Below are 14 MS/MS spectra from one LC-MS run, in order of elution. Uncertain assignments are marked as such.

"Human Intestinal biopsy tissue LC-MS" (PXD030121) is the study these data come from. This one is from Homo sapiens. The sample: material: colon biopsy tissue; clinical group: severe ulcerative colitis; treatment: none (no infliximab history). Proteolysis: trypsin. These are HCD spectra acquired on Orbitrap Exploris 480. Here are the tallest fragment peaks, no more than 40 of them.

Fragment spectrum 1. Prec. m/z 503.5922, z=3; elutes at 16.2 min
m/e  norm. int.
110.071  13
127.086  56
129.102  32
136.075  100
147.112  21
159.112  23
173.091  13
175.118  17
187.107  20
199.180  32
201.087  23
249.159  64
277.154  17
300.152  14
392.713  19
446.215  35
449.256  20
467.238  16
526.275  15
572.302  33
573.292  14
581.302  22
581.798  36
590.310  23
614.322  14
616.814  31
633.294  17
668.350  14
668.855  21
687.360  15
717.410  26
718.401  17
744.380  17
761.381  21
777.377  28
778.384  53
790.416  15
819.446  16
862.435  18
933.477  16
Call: YLAEVATGDDK[Carbamyl]KR
Confidence: 0.50
Also possible: YLAEVATGDDKK[Carbamyl]R - 0.35
The site of the modification is ambiguous.
Peak labels (first sequence): 136.08 is imm. Y, 175.12 is y1, 249.16 is a2, 277.15 is b2, 467.24 is y8²⁺, 572.30 is y10-H2O²⁺, 581.30 is y10²⁺, 616.81 is y11²⁺, 761.38 is y6, 862.44 is y7, 933.48 is y8

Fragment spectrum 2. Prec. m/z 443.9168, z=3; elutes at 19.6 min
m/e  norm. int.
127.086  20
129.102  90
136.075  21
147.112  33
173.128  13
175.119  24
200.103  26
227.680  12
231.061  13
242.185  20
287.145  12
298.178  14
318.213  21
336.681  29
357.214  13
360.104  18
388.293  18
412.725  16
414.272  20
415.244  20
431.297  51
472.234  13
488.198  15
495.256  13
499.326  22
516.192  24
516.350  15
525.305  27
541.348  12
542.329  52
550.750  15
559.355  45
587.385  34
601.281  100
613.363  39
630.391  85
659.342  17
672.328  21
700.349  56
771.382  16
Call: LKDDEVAQLK[Carbamyl]K
Confidence: 0.90
Peak labels: 129.10 is y1-H2O, 147.11 is y1, 200.10 is internal AQ, 231.06 is internal DD, 242.19 is b2, 318.21 is y2, 357.21 is b3, 360.10 is internal DDE, 414.27 is y3-NH3, 431.30 is y3, 472.23 is b4, 488.20 is internal KDDE, 541.35 is y4-H2O, 542.33 is y4-NH3, 559.36 is y4, 601.28 is b5, 613.36 is y5-NH3, 630.39 is y5, 700.35 is b6, 771.38 is b7

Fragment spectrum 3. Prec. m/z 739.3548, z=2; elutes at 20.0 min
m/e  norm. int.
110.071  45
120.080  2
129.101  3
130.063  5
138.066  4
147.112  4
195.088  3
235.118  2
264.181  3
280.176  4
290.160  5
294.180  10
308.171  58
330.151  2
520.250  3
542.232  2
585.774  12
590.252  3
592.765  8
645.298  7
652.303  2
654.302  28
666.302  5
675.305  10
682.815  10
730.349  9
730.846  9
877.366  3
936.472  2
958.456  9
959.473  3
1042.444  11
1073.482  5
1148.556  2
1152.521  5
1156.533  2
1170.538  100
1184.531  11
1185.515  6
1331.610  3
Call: LGHPDTLNQGEFK with a sodium ion in place of a proton (+21.982 Da); the site is not settled
Confidence: 0.90
Peak labels: 110.07 is imm. H, 120.08 is imm. F, 129.10 is y1-H2O, 147.11 is y1, 195.09 is internal GH, 235.12 is internal HP, 280.18 is a3, 290.16 is b3-H2O, 294.18 is y2, 308.17 is b3, 520.25 is b5, 585.77 is y10²⁺, 592.77 is b11²⁺, 645.30 is y11-H2O²⁺, 654.30 is y11²⁺, 666.30 is b12²⁺, 682.82 is y12²⁺, 730.35 is p-H2O²⁺, 730.85 is p-NH3²⁺, 958.46 is y8, 1073.48 is y9, 1152.52 is y10-H2O, 1156.53 is a11, 1170.54 is y10, 1184.53 is b11, 1331.61 is b12

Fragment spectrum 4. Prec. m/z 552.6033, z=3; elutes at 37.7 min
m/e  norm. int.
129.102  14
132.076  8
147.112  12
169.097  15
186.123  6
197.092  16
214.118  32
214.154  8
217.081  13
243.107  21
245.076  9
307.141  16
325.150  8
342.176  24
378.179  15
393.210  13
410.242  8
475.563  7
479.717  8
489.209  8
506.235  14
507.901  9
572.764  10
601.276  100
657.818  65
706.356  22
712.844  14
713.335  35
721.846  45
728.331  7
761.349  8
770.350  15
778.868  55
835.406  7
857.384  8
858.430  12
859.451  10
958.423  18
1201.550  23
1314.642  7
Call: VNQIGSVTESIQAC[Carbamidomethyl]K, carrying a sodium ion in place of a proton (+21.982 Da) at an undetermined site
Confidence: 0.45
Also possible: VNQIGSVTESLQAC[Carbamidomethyl]K plus a sodium ion in place of a proton (+21.982 Da), site not determined - 0.45
The sequence fits with Ile and with Leu.
Peak labels (first sequence): 129.10 is y1-H2O, 147.11 is y1, 186.12 is a2, 197.09 is b2-NH3, 214.12 is b2, 243.11 is internal NQ, 307.14 is y2, 325.15 is b3-NH3, 342.18 is b3, 378.18 is y3, 479.72 is y8²⁺, 489.21 is y4-NH3, 506.24 is y4, 572.76 is y10²⁺, 601.28 is y11²⁺, 657.82 is y12²⁺, 706.36 is y6, 712.84 is y13-H2O²⁺, 713.34 is y13-NH3²⁺, 721.85 is y13²⁺, 770.35 is y14-NH3²⁺, 778.87 is y14²⁺, 857.38 is y7, 958.42 is y8, 1201.55 is y11, 1314.64 is y12

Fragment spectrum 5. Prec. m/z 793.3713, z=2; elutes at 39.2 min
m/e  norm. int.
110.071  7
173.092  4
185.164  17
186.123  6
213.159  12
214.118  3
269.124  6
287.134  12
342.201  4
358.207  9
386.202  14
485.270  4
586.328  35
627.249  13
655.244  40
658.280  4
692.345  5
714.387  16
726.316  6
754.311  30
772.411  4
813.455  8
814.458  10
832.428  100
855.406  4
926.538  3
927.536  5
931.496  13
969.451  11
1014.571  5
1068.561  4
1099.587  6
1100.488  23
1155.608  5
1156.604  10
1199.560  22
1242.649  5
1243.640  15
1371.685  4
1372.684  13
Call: YN[Ammonia-loss]EQHVPGSPFTAR
Confidence: 0.20
Also possible: YNEQ[Ammonia-loss]HVPGSPFTAR - 0.15
The site of the modification is ambiguous.
Peak labels (first sequence): 110.07 is imm. H, 627.25 is a5, 655.24 is b5, 726.32 is a6, 754.31 is b6, 832.43 is y8, 931.50 is y9, 1068.56 is y10

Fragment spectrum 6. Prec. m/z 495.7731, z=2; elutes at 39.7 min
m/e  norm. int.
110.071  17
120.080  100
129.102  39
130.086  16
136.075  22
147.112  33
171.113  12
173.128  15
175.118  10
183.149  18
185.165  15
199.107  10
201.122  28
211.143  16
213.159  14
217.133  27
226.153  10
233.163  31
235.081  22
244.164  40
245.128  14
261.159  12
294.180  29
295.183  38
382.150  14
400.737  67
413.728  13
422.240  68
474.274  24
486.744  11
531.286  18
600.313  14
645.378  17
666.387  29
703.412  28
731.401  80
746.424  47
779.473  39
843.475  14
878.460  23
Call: FPTMK[Carbamyl]VPK
Confidence: 0.85
Peak labels: 120.08 is imm. F, 129.10 is y1-H2O, 130.09 is y1-NH3, 147.11 is y1, 217.13 is a2, 226.15 is y2-H2O, 244.16 is y2, 245.13 is b2, 413.73 is y7-NH3²⁺, 422.24 is y7²⁺, 600.31 is internal PTMK[Carbamyl]V, 645.38 is y5, 746.42 is y6, 843.48 is y7

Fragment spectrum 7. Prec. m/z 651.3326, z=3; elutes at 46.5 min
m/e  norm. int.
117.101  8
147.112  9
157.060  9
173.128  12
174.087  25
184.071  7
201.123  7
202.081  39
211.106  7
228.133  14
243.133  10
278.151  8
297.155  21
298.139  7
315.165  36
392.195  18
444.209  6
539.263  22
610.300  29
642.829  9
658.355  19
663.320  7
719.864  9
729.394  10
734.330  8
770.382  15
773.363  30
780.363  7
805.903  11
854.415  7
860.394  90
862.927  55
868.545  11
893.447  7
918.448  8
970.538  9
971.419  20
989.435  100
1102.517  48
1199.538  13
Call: VQNATLAVANITNADSATR, carrying a sodium ion in place of a proton (+21.982 Da) at an undetermined site
Confidence: 0.40
Peak labels: 211.11 is b2-NH3, 228.13 is b2, 663.32 is y13²⁺, 719.86 is y14²⁺, 770.38 is y15²⁺, 805.90 is y16²⁺, 854.42 is y17-NH3²⁺, 862.93 is y17²⁺, 918.45 is y18-NH3²⁺

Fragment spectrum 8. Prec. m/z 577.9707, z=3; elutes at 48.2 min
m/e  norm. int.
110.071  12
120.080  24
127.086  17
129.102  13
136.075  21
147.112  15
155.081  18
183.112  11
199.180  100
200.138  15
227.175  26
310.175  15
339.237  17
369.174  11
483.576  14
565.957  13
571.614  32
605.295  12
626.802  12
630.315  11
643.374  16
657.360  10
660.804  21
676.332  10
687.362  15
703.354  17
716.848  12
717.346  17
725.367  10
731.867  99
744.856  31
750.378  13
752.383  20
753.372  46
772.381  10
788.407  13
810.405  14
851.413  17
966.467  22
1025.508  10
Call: LLGPVDK[Carbamyl]GHDVTFYK
Confidence: 0.85
Peak labels: 110.07 is imm. H, 120.08 is imm. F, 127.09 is internal GP-CO, 129.10 is y1-H2O, 136.08 is imm. Y, 147.11 is y1, 155.08 is internal GP, 199.18 is a2, 227.18 is b2, 310.18 is y2, 369.17 is internal GPVD, 483.58 is y12³⁺, 626.80 is y10²⁺, 657.36 is y5, 676.33 is y11²⁺, 703.35 is b13-NH3²⁺, 744.86 is y13-NH3²⁺, 753.37 is y13²⁺, 772.38 is y6, 966.47 is y8

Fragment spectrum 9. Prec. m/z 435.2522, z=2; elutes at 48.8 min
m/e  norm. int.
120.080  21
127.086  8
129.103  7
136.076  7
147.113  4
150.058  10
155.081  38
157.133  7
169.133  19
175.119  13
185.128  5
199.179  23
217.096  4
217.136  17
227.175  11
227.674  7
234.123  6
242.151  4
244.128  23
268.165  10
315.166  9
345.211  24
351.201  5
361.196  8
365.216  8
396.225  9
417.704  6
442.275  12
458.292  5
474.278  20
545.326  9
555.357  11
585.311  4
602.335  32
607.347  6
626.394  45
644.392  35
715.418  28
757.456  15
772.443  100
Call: PGLQIWR
Confidence: 0.99
Peak labels: 127.09 is a2, 155.08 is b2, 175.12 is y1, 242.15 is internal LQ, 268.17 is b3, 361.20 is y2, 396.23 is b4, 474.28 is y3, 585.31 is y4-NH3, 602.34 is y4, 715.42 is y5, 772.44 is y6

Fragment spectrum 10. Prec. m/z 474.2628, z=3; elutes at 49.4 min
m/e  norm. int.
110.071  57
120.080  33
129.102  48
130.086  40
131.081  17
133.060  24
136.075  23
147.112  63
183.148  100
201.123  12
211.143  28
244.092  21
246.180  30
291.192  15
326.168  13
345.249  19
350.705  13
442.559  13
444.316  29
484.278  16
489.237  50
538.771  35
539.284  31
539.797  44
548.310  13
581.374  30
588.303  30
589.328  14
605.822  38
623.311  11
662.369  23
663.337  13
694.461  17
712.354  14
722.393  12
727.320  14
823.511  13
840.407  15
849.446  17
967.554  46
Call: PLDQGSELHVVVK
Confidence: 0.99
Peak labels: 110.07 is imm. H, 129.10 is y1-H2O, 130.09 is y1-NH3, 147.11 is y1, 183.15 is a2, 211.14 is b2, 244.09 is internal DQ, 246.18 is y2, 291.19 is y5²⁺, 326.17 is b3, 345.25 is y3, 444.32 is y4, 484.28 is y9²⁺, 489.24 is b9²⁺, 538.77 is b10²⁺, 539.80 is y10-NH3²⁺, 548.31 is y10²⁺, 581.37 is y5, 588.30 is b11²⁺, 605.82 is y11²⁺, 662.37 is y12²⁺, 694.46 is y6, 727.32 is b7, 823.51 is y7, 840.41 is b8, 967.55 is y9

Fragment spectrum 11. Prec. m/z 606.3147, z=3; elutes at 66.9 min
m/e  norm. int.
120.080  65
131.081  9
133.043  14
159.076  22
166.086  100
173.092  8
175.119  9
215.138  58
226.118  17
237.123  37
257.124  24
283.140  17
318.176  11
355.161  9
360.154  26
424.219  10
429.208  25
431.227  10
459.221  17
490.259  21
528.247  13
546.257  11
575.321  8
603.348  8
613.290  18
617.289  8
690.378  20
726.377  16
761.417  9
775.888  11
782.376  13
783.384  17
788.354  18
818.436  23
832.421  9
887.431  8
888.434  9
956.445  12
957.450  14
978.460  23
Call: K[Carbamyl]SPQELLC[Carbamidomethyl]GASLISDR
Confidence: 0.85
Peak labels: 133.04 is imm. C(cam), 175.12 is y1, 237.12 is y4-NH3²⁺, 355.16 is internal PQE, 360.15 is y3-NH3, 490.26 is y4, 603.35 is y5, 613.29 is b5, 690.38 is y6, 726.38 is b6, 761.42 is y7, 818.44 is y8, 978.46 is y9

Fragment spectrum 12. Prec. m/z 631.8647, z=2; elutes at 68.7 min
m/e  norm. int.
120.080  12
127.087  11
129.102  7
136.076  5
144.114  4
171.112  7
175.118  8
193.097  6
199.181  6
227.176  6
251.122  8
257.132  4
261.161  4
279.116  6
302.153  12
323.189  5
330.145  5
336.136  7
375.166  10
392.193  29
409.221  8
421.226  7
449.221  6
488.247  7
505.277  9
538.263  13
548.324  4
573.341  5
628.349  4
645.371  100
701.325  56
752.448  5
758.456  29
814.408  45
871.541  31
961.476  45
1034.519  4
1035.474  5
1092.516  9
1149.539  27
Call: GYK[Carbamyl]LLPPYLR
Confidence: 0.80
Also possible: [Carbamyl]-GYKLLPPYLR - 0.10
The site of the modification is ambiguous.
Peak labels (first sequence): 136.08 is imm. Y, 175.12 is y1, 193.10 is a2, 199.18 is internal LL-CO, 227.18 is internal LL, 323.19 is y5²⁺, 375.17 is b3-NH3, 392.19 is b3, 488.25 is b4-NH3, 505.28 is b4, 548.32 is y4, 628.35 is y5-NH3, 645.37 is y5, 758.46 is y6, 871.54 is y7

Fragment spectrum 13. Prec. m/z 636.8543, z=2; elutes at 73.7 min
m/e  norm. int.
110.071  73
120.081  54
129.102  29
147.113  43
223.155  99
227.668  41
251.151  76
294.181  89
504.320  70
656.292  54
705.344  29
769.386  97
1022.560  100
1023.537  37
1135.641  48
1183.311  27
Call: HLEEFLPIFK
Confidence: 0.99
Peak labels: 110.07 is imm. H, 120.08 is imm. F, 129.10 is y1-H2O, 147.11 is y1, 223.16 is a2, 251.15 is b2, 294.18 is y2, 504.32 is y4, 769.39 is b6, 1022.56 is y8, 1135.64 is y9

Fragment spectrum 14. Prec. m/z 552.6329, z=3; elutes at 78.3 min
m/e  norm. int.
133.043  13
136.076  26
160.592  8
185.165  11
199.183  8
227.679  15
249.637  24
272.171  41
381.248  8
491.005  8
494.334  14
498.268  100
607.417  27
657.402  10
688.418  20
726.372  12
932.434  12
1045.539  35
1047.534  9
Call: IPIGLLYC[Carbamidomethyl]DLPEPR
Confidence: 0.99
Peak labels: 133.04 is imm. C(cam), 136.08 is imm. Y, 249.64 is y4²⁺, 272.17 is y2, 381.25 is b4, 494.33 is b5, 498.27 is y4, 607.42 is b6, 657.40 is internal PIGLLY, 726.37 is y6, 1045.54 is b9